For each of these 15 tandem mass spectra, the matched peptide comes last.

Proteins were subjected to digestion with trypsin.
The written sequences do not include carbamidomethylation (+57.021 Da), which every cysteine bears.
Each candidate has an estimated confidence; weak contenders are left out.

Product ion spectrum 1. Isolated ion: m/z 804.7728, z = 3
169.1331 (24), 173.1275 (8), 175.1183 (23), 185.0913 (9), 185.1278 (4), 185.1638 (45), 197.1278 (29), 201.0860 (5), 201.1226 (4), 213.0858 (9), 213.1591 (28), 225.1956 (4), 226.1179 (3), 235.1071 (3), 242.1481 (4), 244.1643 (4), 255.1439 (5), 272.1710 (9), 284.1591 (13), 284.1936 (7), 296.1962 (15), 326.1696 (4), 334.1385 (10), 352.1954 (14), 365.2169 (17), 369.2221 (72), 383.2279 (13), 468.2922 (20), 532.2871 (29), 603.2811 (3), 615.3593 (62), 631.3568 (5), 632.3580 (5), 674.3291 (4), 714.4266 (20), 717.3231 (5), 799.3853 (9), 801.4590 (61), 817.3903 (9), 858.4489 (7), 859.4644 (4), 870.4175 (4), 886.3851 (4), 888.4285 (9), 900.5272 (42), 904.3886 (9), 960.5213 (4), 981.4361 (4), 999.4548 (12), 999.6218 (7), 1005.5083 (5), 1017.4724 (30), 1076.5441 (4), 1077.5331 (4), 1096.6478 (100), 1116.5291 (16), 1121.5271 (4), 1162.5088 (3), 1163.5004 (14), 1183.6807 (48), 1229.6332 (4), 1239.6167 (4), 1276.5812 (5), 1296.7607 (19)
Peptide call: VIATSESEAEVLSPVVSVFVPPR, probability 99%
Chemical formula: C109H178N26O35 | Precursor mass error: +0.7 ppm | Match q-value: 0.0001
Peak identities:
169.1331  PV-CO internal
173.1275  LS-CO internal
175.1183  y1+
185.0913  SP internal
185.1278  IA internal
185.1638  a2+
197.1278  PV internal
201.0860  EA internal
201.1226  LS internal
213.1591  b2+
255.1439  y2-NH3+
272.1710  y2+
284.1591  SPV internal
284.1936  b3+
296.1962  PVV internal
352.1954  y3-NH3+
369.2221  y3+
383.2279  SPVV internal
468.2922  y4+
615.3593  y5+
714.4266  y6+
799.3853  b8-H2O+
801.4590  y7+
817.3903  b8+
870.4175  b9-H2O+
888.4285  b9+
900.5272  y8+
999.4548  b10-H2O+
1017.4724  b10+
1096.6478  y10+
1116.5291  b11+
1183.6807  y11+
1229.6332  b12+
1296.7607  y12+

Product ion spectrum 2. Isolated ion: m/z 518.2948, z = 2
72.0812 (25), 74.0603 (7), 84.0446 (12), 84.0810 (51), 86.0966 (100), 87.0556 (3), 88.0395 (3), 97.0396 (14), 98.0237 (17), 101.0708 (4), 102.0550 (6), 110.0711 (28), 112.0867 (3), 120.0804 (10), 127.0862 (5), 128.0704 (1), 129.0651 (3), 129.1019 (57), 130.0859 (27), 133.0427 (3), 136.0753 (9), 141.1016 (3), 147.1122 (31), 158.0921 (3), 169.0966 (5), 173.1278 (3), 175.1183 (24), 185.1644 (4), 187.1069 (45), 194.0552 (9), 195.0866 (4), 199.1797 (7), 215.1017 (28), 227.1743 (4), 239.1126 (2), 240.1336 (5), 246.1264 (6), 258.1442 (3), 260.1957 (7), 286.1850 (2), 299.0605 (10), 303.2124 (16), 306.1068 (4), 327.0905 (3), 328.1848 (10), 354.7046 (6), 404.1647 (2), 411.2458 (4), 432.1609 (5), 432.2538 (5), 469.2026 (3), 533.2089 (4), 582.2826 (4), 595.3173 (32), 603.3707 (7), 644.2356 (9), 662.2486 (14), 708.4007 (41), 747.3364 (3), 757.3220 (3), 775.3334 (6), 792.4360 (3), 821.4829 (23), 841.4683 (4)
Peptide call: DVILYEKR, probability 99%
Chemical formula: C47H78N12O14 | Precursor mass error: -1.0 ppm | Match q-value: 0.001
Peak identities:
72.0812  Imm-V
84.0446  Imm-E-H2O
84.0810  Imm-K-NH3
86.0966  Imm-L/I
88.0395  a1+
102.0550  Imm-E
112.0867  Imm-R-NH3
136.0753  Imm-Y
158.0921  y1-NH3+
175.1183  y1+
187.1069  a2+
199.1797  IL-CO internal
215.1017  b2+
227.1743  IL internal
240.1336  EK-H2O internal
258.1442  EK internal
286.1850  y2-NH3+
303.2124  y2+
328.1848  b3+
354.7046  y5++
411.2458  y6++
432.2538  y3+
595.3173  y4+
708.4007  y5+
821.4829  y6+

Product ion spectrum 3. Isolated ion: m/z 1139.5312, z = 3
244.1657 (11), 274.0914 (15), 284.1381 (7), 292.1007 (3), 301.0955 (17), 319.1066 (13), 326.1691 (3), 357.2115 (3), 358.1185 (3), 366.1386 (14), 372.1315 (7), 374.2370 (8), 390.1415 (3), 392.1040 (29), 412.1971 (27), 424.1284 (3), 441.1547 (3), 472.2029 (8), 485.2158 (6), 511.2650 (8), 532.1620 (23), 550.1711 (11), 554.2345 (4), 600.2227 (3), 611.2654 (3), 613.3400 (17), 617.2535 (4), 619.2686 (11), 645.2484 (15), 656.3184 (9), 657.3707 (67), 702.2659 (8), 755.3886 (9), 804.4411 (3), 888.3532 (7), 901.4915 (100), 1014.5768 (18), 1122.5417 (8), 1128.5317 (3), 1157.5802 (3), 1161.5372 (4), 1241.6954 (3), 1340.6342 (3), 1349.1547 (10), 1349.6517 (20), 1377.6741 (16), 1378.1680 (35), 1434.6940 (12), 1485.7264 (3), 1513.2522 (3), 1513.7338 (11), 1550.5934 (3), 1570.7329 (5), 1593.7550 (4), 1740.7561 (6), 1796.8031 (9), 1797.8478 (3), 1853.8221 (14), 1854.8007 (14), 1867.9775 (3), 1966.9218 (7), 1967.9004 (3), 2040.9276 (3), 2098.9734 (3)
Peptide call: CACGTLGPECCQRPQGSQQNLLPFPWQVK, probability 90%
Chemical formula: C145H226N44O44S4 | Precursor mass error: +1.0 ppm | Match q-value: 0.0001
Peak identities:
284.1381  PW internal
301.0955  CGT-H2O internal
319.1066  CGT internal
357.2115  y3-NH3+
374.2370  y3+
390.1415  ACGT internal
392.1040  b3+
412.1971  PWQ internal
511.2650  PWQV internal
532.1620  b5-H2O+
550.1711  b5+
645.2484  b6-H2O+
656.3184  PFPWQ internal
657.3707  y5+
702.2659  b7-H2O+
755.3886  PFPWQV internal
804.4411  y6+
888.3532  b15++
901.4915  y7+
1014.5768  y8+
1241.6954  y10+
1340.6342  y22-NH3++
1349.1547  y22++
1349.6517  y22++ iso1
1377.6741  y23++
1378.1680  y23++ iso1
1513.2522  y26++
1550.5934  b13+

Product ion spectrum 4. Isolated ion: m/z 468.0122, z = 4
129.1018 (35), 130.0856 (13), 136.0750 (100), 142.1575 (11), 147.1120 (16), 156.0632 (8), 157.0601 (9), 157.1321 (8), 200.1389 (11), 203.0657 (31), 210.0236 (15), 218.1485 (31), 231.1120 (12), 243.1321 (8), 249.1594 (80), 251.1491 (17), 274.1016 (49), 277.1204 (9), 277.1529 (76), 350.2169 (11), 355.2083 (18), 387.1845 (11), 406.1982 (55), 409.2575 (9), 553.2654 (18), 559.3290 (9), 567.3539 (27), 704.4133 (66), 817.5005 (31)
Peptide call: YLEFISDAIIHVLHAK, probability 99%
Chemical formula: C89H137N21O23 | Precursor mass error: +0.0 ppm | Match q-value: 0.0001
Peak identities:
129.1018  y1-H2O+
130.0856  y1-NH3+
136.0750  Imm-Y
147.1120  y1+
200.1389  y2-H2O+
203.0657  SD internal
218.1485  y2+
243.1321  LE internal
249.1594  a2+
251.1491  IH internal
274.1016  SDA internal
277.1529  b2+
350.2169  IHV internal
355.2083  y3+
387.1845  ISDA internal
406.1982  b3+
409.2575  y7++
553.2654  b4+
567.3539  y5+
704.4133  y6+
817.5005  y7+

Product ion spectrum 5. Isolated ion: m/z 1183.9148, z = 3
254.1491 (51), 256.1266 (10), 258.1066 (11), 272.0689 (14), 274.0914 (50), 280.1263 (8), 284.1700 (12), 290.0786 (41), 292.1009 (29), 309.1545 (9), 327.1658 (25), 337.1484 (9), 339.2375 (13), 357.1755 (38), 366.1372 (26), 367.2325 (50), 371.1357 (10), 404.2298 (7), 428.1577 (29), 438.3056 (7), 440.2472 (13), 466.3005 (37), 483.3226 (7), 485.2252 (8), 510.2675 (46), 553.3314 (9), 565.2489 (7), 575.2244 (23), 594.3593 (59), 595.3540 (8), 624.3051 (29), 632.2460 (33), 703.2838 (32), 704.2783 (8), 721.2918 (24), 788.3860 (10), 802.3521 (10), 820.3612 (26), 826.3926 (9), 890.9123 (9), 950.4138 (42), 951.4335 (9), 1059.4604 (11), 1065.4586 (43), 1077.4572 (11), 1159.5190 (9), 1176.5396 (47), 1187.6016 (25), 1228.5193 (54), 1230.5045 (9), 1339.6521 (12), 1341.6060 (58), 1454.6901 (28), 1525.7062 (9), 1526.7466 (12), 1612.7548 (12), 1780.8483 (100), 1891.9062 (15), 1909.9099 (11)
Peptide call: ECVGFGAVQEVPVGLVQPASAILYDYYNPEHK, probability 90%
Chemical formula: C162H241N39O49S | Precursor mass error: -1.7 ppm | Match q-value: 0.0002
Peak identities:
254.1491  PVG internal
256.1266  PAS internal
258.1066  QE internal
272.0689  b2-H2O+
284.1700  y2+
290.0786  b2+
327.1658  PASA internal
357.1755  VQE internal
367.2325  PVGL internal
371.1357  b3-H2O+
428.1577  b4-H2O+
440.2472  PASAI internal
466.3005  PVGLV internal
510.2675  y4+
553.3314  PASAIL internal
575.2244  b5-H2O+
594.3593  PVGLVQ internal
624.3051  y5+
632.2460  b6-H2O+
703.2838  b7-H2O+
721.2918  b7+
802.3521  b8-H2O+
820.3612  b8+
1059.4604  b10-H2O+
1065.4586  y8+
1077.4572  b10+
1176.5396  b11+
1187.6016  y21++
1228.5193  y9+
1341.6060  y10+
1454.6901  y11+
1525.7062  y12+
1612.7548  y13+
1780.8483  y15+

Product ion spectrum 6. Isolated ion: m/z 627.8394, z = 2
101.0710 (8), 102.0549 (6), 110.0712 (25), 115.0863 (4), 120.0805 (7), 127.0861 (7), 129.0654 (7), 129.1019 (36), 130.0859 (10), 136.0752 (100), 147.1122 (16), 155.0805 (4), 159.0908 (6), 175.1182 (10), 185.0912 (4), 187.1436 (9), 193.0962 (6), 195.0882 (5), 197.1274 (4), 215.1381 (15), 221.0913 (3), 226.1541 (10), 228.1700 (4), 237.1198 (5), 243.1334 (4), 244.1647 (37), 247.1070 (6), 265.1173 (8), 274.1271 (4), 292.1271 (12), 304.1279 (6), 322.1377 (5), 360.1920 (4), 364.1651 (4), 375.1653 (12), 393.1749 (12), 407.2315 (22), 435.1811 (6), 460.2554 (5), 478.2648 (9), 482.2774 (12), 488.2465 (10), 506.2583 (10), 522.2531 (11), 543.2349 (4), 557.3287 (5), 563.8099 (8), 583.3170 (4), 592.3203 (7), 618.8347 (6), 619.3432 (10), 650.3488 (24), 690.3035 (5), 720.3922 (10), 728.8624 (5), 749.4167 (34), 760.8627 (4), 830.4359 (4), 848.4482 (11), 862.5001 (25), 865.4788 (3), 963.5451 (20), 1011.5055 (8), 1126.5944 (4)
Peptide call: AGYTLVKDYPK, probability 99%
Chemical formula: C59H91N13O17 | Precursor mass error: -1.1 ppm | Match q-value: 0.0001
Peak identities:
101.0710  a2+
129.0654  b2+
129.1019  y1-H2O+
130.0859  y1-NH3+
136.0752  Imm-Y
147.1122  y1+
187.1436  TL-CO internal
193.0962  GY-CO internal
197.1274  TL-H2O internal
215.1381  TL internal
221.0913  GY internal
226.1541  y2-H2O+
228.1700  VK internal
244.1647  y2+
247.1070  YT-H2O internal
265.1173  YT internal
292.1271  b3+
304.1279  GYT-H2O internal
322.1377  GYT internal
375.1653  b4-H2O+
393.1749  b4+
407.2315  y3+
478.2648  a5+
482.2774  y8++
488.2465  b5-H2O+
506.2583  b5+
522.2531  y4+
563.8099  y9++
583.3170  y10-H2O++
592.3203  y10++
618.8347  precursor-H2O++
650.3488  y5+
749.4167  y6+
830.4359  b8-H2O+
848.4482  b8+
862.5001  y7+
963.5451  y8+
1011.5055  b9+

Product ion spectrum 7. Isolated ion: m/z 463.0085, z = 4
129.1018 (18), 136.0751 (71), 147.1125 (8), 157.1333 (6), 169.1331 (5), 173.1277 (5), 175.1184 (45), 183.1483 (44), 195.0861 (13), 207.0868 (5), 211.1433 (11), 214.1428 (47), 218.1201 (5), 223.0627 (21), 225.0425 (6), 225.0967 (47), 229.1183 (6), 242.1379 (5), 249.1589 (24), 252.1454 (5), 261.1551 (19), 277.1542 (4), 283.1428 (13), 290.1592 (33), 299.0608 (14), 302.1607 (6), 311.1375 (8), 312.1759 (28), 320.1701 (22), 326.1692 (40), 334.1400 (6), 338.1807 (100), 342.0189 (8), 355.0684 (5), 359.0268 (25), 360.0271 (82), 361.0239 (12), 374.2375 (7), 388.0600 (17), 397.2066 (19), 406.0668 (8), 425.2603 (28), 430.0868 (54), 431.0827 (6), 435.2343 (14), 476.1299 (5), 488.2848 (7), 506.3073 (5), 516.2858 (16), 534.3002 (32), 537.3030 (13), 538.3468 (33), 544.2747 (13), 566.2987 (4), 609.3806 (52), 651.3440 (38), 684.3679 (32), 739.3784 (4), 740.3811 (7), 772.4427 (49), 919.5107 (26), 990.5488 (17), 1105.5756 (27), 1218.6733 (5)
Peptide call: HSIPVPLDAFYALIHR, probability 99%
Chemical formula: C88H133N23O21 | Precursor mass error: +0.1 ppm | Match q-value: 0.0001
Peak identities:
136.0751  Imm-Y
175.1184  y1+
183.1483  IP-CO internal
207.0868  b2-H2O+
211.1433  IP internal
218.1201  b4++
225.0967  b2+
229.1183  LD internal
283.1428  FY-CO internal
311.1375  FY internal
312.1759  y2+
320.1701  b3-H2O+
326.1692  PLD internal
334.1400  DAF internal
338.1807  b3+
397.2066  PLDA internal
425.2603  y3+
435.2343  b4+
506.3073  a5+
516.2858  b5-H2O+
534.3002  b5+
538.3468  y4+
544.2747  PLDAF internal
609.3806  y5+
772.4427  y6+
919.5107  y7+
990.5488  y8+
1105.5756  y9+

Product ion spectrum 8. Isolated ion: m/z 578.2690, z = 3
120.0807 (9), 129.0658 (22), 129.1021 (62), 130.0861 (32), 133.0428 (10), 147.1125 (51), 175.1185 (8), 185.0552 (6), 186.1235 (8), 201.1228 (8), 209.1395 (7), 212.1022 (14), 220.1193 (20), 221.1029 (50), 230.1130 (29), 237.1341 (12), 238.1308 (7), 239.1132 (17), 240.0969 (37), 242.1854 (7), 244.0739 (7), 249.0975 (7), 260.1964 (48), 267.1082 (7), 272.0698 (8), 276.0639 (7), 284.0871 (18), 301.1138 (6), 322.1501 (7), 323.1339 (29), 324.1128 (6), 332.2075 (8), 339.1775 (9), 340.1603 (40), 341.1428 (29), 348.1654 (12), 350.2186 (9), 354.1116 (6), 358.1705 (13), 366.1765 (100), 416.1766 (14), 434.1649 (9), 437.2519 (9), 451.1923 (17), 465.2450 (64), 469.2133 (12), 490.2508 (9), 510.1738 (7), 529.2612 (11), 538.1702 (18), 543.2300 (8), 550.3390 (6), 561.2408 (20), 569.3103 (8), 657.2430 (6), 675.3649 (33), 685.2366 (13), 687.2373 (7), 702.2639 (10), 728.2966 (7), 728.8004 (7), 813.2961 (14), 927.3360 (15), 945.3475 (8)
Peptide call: ECEHFQNLGKDDLK, probability 90%
Chemical formula: C73H113N21O26S | Precursor mass error: -2.0 ppm | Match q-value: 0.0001
Peak identities:
120.0807  Imm-F
129.1021  y1-H2O+
130.0861  y1-NH3+
133.0428  Imm-C(cam)
147.1125  y1+
242.1854  y2-H2O+
260.1964  y2+
272.0698  b2-H2O+
416.1766  GKDD internal
490.2508  y4+
538.1702  b4-H2O+
675.3649  y6+
685.2366  b5-H2O+
728.2966  b12-H2O++
728.8004  b12-H2O++ iso1
813.2961  b6-H2O+
927.3360  b7-H2O+
945.3475  b7+

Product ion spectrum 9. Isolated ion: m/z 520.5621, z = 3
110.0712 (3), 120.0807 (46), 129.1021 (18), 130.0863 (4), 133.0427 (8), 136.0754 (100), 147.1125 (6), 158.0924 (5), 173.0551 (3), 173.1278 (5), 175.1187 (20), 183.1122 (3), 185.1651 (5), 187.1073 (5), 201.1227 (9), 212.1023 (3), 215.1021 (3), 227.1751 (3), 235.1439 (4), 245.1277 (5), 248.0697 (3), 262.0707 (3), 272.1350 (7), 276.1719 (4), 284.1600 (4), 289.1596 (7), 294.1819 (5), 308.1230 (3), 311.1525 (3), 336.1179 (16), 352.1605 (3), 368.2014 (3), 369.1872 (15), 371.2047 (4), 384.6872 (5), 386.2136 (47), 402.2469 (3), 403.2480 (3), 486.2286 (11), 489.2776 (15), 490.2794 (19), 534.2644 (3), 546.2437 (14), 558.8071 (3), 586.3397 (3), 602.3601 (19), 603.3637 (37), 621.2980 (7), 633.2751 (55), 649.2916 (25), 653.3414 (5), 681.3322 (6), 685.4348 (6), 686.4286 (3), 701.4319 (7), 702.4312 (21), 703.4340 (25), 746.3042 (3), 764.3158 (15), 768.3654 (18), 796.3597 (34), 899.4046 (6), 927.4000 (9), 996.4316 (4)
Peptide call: DVRDYFMSCPNR, probability 99%
Chemical formula: C65H98N20O21S2 | Precursor mass error: -0.8 ppm | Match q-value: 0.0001
Peak identities:
120.0807  Imm-F
133.0427  Imm-C(cam)
136.0754  Imm-Y
158.0924  y1-NH3+
175.1187  y1+
187.1073  a2+
212.1023  PN internal
215.1021  b2+
248.0697  SC internal
272.1350  y2-NH3+
289.1596  y2+
368.2014  y3-H2O+
369.1872  y3-NH3+
371.2047  b3+
386.2136  y3+
486.2286  b4+
534.2644  VRDY internal
546.2437  y4+
621.2980  a5+
633.2751  y5+
649.2916  b5+
746.3042  y6-H2O+
764.3158  y6+
768.3654  a6+
796.3597  b6+
899.4046  a7+
927.4000  b7+

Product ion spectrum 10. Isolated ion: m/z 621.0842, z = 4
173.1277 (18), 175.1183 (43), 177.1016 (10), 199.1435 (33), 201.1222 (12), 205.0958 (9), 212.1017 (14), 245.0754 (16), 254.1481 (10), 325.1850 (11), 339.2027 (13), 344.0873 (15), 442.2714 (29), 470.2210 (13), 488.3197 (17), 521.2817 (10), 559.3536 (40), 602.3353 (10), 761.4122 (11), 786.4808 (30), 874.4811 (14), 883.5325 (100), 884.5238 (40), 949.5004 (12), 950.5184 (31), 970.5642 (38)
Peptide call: VTASDPLEALGSEGALSPGGLASLLR, probability 90%
Chemical formula: C107H181N29O38 | Precursor mass error: -1.8 ppm | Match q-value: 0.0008
Peak identities:
173.1277  a2+
175.1183  y1+
201.1222  b2+
212.1017  PGG internal
254.1481  b3-H2O+
325.1850  PGGL internal
442.2714  y9++
488.3197  y4+
559.3536  y5+
786.4808  y8+
883.5325  y9+
970.5642  y10+

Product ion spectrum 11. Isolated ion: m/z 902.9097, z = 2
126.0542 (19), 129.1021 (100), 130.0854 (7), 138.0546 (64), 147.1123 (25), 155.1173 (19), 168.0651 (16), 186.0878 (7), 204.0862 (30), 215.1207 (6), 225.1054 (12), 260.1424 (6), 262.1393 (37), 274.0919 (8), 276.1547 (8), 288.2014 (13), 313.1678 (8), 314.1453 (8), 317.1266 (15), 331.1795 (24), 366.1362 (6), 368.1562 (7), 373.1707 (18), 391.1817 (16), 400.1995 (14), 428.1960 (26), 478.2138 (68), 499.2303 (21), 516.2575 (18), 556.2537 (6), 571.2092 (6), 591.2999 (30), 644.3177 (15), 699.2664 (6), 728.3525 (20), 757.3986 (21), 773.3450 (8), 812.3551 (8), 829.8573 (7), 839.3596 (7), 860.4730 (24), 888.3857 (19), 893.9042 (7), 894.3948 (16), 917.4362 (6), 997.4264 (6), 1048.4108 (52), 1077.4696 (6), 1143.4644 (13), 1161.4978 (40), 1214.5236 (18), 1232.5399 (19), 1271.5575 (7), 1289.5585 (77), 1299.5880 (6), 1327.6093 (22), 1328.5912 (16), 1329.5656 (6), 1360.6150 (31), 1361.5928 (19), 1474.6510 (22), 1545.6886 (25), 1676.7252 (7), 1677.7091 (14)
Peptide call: KMANAGAICCHLSEDK, probability 99%
Chemical formula: C72H121N23O25S3 | Precursor mass error: -1.0 ppm | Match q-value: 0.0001
Peak identities:
129.1021  y1-H2O+
130.0854  y1-NH3+
147.1123  y1+
186.0878  AN internal
260.1424  b2+
262.1393  y2+
313.1678  b3-H2O+
314.1453  ANAG internal
317.1266  MAN internal
331.1795  b3+
373.1707  y3-H2O+
391.1817  y3+
428.1960  b4-NH3+
478.2138  y4+
499.2303  b5-NH3+
516.2575  b5+
556.2537  b6-NH3+
571.2092  ICCH internal
591.2999  y5+
644.3177  b7+
728.3525  y6+
757.3986  b8+
773.3450  y14++
829.8573  b15++
888.3857  y7+
893.9042  precursor-H2O++
894.3948  precursor-NH3++
917.4362  b9+
1048.4108  y8+
1077.4696  b10+
1161.4978  y9+
1214.5236  b11+
1232.5399  y10+
1271.5575  y11-H2O+
1289.5585  y11+
1327.6093  b12+
1360.6150  y12+
1474.6510  y13+
1545.6886  y14+
1676.7252  y15+

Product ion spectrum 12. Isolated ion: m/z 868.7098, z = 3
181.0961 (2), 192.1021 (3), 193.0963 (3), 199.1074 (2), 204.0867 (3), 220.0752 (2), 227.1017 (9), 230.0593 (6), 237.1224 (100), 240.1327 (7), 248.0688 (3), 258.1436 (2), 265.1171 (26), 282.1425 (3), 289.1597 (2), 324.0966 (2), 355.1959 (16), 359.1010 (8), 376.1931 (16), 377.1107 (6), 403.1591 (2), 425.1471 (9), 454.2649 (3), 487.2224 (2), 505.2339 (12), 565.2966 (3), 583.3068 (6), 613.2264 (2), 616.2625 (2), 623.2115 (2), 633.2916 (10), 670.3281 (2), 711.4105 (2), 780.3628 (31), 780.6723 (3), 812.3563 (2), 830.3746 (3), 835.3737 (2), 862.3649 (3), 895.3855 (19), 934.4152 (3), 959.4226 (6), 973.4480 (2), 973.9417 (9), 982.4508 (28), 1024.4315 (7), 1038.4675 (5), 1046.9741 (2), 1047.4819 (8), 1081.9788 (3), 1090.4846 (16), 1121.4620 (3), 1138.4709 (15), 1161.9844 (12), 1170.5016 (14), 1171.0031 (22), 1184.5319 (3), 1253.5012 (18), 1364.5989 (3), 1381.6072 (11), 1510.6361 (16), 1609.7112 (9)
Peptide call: TYCSEPEKVEKDNEDFQESNR, probability 99%
Chemical formula: C107H162N30O44S | Precursor mass error: -0.2 ppm | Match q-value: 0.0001
Peak identities:
199.1074  EP-CO internal
220.0752  CS-CO internal
227.1017  EP internal
230.0593  CS-H2O internal
237.1224  a2+
240.1327  EK-H2O internal
248.0688  CS internal
258.1436  EK internal
265.1171  b2+
289.1597  y2+
355.1959  PEK internal
359.1010  CSE-H2O internal
376.1931  y3+
377.1107  CSE internal
425.1471  b3+
454.2649  PEKV internal
487.2224  y4-H2O+
505.2339  y4+
583.3068  PEKVE internal
616.2625  y5-NH3+
623.2115  b5-H2O+
633.2916  y5+
780.3628  y6+
780.6723  y19+++
895.3855  y7+
973.4480  y16-H2O++
973.9417  y16-NH3++
982.4508  y16++
1024.4315  y8+
1038.4675  y17-NH3++
1046.9741  y17++
1081.9788  y18-NH3++
1090.4846  y18++
1138.4709  y9+
1161.9844  y19-NH3++
1170.5016  y19++
1171.0031  y19++ iso1
1253.5012  y10+
1381.6072  y11+
1510.6361  y12+
1609.7112  y13+

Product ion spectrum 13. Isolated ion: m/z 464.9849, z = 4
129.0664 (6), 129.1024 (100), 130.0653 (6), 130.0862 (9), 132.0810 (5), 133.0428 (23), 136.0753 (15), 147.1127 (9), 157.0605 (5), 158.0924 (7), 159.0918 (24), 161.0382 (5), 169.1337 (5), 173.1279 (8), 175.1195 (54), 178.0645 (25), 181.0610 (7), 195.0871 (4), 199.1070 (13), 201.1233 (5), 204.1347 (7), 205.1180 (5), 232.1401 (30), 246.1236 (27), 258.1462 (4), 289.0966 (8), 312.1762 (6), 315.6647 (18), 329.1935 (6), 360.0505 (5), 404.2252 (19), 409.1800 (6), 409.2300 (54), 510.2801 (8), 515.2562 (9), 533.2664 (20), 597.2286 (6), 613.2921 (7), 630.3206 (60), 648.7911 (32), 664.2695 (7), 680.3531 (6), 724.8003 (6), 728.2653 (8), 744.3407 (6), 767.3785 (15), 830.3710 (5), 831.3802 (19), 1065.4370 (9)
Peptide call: KAPEDCKLSPTPEQTR, probability 90%
Chemical formula: C77H129N23O28S | Precursor mass error: +0.4 ppm | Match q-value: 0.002
Peak identities:
133.0428  Imm-C(cam)
158.0924  y1-NH3+
175.1195  y1+
315.6647  y5++
404.2252  y3+
515.2562  b9++
533.2664  y4+
613.2921  y5-NH3+
630.3206  y5+

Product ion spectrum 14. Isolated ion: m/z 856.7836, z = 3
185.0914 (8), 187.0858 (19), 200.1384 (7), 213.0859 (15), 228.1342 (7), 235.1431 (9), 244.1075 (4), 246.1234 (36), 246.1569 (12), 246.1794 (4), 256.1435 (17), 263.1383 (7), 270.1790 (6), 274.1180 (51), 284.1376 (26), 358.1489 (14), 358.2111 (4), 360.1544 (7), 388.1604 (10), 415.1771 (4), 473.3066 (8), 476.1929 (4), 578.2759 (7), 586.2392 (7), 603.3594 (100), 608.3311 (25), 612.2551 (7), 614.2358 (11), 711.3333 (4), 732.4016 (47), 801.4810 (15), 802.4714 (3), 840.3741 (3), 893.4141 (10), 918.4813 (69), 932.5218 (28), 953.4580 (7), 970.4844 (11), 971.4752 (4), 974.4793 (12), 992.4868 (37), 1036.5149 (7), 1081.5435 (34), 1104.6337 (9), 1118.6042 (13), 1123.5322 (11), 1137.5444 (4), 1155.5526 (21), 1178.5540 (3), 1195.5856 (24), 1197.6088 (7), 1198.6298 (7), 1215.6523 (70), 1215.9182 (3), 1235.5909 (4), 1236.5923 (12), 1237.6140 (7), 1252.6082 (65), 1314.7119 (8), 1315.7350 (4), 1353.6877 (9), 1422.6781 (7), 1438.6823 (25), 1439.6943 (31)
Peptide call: EKLCSFQVYVVPWMNTINLVK, probability 99%
Chemical formula: C119H186N28O31S2 | Precursor mass error: +0.4 ppm | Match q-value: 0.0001
Peak identities:
246.1794  y2+
415.1771  PWM internal
473.3066  y4+
578.2759  b9++
608.3311  y10++
801.4810  y7+
893.4141  b7+
932.5218  y8+
974.4793  b8-H2O+
992.4868  b8+
1118.6042  y9+
1137.5444  b9-H2O+
1155.5526  b9+
1198.6298  y10-NH3+
1215.6523  y10+
1236.5923  b10-H2O+
1314.7119  y11+
1353.6877  b11+

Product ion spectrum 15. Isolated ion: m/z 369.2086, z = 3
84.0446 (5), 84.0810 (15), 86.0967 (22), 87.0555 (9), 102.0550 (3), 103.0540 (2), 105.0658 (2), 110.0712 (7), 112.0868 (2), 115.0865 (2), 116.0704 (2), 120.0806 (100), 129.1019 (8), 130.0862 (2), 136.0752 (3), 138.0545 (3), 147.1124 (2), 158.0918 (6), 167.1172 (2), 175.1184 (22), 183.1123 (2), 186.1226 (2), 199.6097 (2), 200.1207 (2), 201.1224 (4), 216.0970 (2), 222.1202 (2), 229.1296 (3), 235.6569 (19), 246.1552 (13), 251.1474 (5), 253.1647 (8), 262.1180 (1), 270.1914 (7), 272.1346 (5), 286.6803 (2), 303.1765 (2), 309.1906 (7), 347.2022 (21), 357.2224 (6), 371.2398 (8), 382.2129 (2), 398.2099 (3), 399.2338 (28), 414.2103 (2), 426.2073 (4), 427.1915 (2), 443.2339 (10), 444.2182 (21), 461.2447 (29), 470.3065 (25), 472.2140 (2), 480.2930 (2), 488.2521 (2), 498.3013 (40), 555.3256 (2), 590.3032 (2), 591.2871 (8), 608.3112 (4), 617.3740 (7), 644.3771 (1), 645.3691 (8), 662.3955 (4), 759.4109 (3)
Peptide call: LREVFNTAR, probability 99%
Chemical formula: C48H80N16O14 | Precursor mass error: -0.0 ppm | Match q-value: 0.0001
Peak identities:
84.0446  Imm-E-H2O
86.0967  Imm-L/I
87.0555  Imm-N
102.0550  Imm-E
112.0868  Imm-R-NH3
120.0806  Imm-F
158.0918  y1-NH3+
175.1184  y1+
200.1207  b3++
216.0970  NT internal
222.1202  y4-H2O++
229.1296  y2-NH3+
246.1552  y2+
253.1647  b2-NH3+
262.1180  FN internal
270.1914  b2+
347.2022  y3+
371.2398  a3+
399.2338  b3+
443.2339  y4-H2O+
444.2182  y4-NH3+
461.2447  y4+
470.3065  a4+
480.2930  b4-H2O+
488.2521  y8-NH3++
498.3013  b4+
590.3032  y5-H2O+
591.2871  y5-NH3+
608.3112  y5+
617.3740  a5+
645.3691  b5+
759.4109  b6+